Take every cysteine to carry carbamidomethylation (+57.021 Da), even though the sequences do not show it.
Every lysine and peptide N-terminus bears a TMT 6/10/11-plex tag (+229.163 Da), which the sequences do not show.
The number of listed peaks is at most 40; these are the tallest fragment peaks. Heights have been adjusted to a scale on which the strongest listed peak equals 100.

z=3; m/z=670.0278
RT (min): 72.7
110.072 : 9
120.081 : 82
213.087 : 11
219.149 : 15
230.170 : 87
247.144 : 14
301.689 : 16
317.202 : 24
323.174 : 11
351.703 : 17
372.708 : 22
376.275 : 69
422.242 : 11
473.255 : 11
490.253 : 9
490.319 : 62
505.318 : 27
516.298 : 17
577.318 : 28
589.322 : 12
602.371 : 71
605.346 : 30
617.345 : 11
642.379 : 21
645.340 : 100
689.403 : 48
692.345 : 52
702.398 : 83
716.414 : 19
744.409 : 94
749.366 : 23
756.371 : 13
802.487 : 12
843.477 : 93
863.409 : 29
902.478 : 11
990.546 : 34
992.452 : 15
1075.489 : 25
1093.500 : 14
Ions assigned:
y1+: 376.275
y2+: 505.318
y3+: 602.371
y3++: 301.689
y4+: 689.403
y5+: 802.487
b1+: 317.202
b3+: 577.318
b4+: 692.345
b5+: 749.366
b6+: 863.409
b7+: 992.452
b8+: 1093.500
b8-H2O+: 1075.489
whole tag: 230.170
Sequences that fit:
- SPYDGNETLLSPEK, 99%
Elemental formula: C83[13C]8H144N18[15N]2O30
Precursor error: +2.5 ppm
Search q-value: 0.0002
From protein: Queuine tRNA-ribosyltransferase catalytic subunit 1 (QTRT1, Q9BXR0)
Residues: 129-142
Observed mass: 2007.062 Da
Order not fixed by the main ion series: P2-Y3

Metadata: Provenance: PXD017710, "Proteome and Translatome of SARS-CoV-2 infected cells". The sample is from Homo sapiens. Experimental condition: run type: fraction series; material: cells; fraction: 3. The digesting enzyme was trypsin. The fragmentation method was HCD, and the measurements were made on Q Exactive HF.